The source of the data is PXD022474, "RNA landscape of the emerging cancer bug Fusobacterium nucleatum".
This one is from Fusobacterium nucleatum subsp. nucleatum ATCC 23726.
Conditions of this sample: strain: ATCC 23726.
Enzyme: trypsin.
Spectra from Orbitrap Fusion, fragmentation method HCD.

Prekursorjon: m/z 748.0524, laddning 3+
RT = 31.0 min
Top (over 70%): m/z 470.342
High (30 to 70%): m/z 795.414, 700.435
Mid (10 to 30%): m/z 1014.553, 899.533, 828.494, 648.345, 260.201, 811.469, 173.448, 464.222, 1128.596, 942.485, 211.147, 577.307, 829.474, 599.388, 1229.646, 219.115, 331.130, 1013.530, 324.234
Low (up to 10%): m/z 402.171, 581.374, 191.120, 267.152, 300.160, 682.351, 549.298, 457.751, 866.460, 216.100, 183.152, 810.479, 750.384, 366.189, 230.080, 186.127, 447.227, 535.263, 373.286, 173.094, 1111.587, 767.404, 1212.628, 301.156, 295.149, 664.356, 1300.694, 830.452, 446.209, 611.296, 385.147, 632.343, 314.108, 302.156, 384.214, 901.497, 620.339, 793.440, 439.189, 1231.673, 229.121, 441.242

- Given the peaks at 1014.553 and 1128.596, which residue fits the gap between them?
  That is a gap of 114.043, so it matches asparagine (N) (residue mass 114.043).

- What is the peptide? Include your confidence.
  1. YGKDIAFFATNDAQTEPLLK [probable]
2. YGKDIAFFATNDAQTEPLIK [outside chance]
The sequence fits with Ile and with Leu.

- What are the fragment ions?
  260.201 is y2+ | 373.286 is y3+ | 470.342 is y4+ | 599.388 is y5+ | 700.435 is y6+ | 828.494 is y7+ | 899.533 is y8+ | 1014.553 is y9+ | 1128.596 is y10+ | 1229.646 is y11+ | 1300.694 is y12+ | 464.222 is b4+ | 577.307 is b5+ | 648.345 is b6+ | 795.414 is b7+ | 942.485 is b8+ | 1013.530 is b9+ | 581.374 is y5-H2O+ | 810.479 is y7-H2O+ | 811.469 is y7-NH3+ | 1111.587 is y10-NH3+ | 1212.628 is y11-NH3+ | 446.209 is b4-H2O+ | 173.094 is internal AT | 183.152 is internal PL-CO | 186.127 is internal GK | 191.120 is internal AF-CO | 211.147 is internal PL | 216.100 is internal TN | 219.115 is internal AF | 229.121 is internal DI | 230.080 is internal ND | 267.152 is internal FF-CO | 295.149 is internal FF | 300.160 is internal DIA | 301.156 is internal GKD | 324.234 is internal PLL | 331.130 is internal TND | 366.189 is internal AFF | 402.171 is internal ATND | 441.242 is internal TEPL | 447.227 is internal DIAF

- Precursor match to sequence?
  Calculation gives m/z 748.0512, hence an error of +1.6 ppm.

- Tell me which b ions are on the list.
  b4, b5, b6, b7, b8 and b9.

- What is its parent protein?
  DUF3798 domain-containing protein (PSR69_01600, A0AAX3MB02), residues 247 to 266; it is shared, with other genes numbering 5.

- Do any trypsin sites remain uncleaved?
  After K3; 1 in total.